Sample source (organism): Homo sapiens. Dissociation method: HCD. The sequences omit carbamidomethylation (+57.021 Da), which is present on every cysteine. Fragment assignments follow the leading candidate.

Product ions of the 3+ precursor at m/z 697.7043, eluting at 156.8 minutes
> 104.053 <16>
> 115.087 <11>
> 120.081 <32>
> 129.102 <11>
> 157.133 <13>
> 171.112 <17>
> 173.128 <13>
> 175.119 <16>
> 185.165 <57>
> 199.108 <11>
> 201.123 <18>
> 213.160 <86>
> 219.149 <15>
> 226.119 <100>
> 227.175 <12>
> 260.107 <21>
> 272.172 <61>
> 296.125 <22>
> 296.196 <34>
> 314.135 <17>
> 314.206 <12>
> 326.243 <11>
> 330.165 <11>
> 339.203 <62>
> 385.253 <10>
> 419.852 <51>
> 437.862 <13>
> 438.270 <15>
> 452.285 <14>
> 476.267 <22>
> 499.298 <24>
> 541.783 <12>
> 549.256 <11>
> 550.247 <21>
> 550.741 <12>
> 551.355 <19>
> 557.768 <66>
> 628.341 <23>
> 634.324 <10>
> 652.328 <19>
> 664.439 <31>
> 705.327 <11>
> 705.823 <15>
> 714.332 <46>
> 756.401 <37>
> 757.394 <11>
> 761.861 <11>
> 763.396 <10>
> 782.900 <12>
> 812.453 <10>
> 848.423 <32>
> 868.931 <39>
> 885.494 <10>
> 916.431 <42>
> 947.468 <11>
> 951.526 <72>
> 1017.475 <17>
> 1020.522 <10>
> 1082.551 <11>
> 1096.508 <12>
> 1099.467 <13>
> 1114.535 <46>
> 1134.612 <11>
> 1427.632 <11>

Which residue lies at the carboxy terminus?
Arginine, symbol R.

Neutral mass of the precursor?
That works out to 2090.091 Da: (m/z − 1.00728) × 3.

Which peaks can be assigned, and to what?
171.112 -> internal PT-CO, 175.119 -> y1, 185.165 -> a2, 199.108 -> internal PT, 213.160 -> b2, 226.119 -> internal PQ, 227.175 -> internal LL, 272.172 -> y2, 296.125 -> internal PSE-H2O, 314.135 -> internal PSE, 326.243 -> b3, 339.203 -> internal LPQ, 385.253 -> y3, 452.285 -> internal LLPQ, 499.298 -> y4, 549.256 -> y9-NH3 2+, 551.355 -> b5, 557.768 -> y9 2+, 628.341 -> y5, 652.328 -> internal PQLPSE, 664.439 -> b6, 705.327 -> y12-H2O 2+, 705.823 -> y12-NH3 2+, 714.332 -> y12 2+, 756.401 -> y6, 916.431 -> y7, 1017.475 -> y8, 1114.535 -> y9

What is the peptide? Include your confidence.
VLLPQLPSEPTCQENLPR [almost certain, 99%]

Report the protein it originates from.
Leucine-rich repeat-containing protein 1 (LRRC1, Q9BTT6), residues 414 to 431.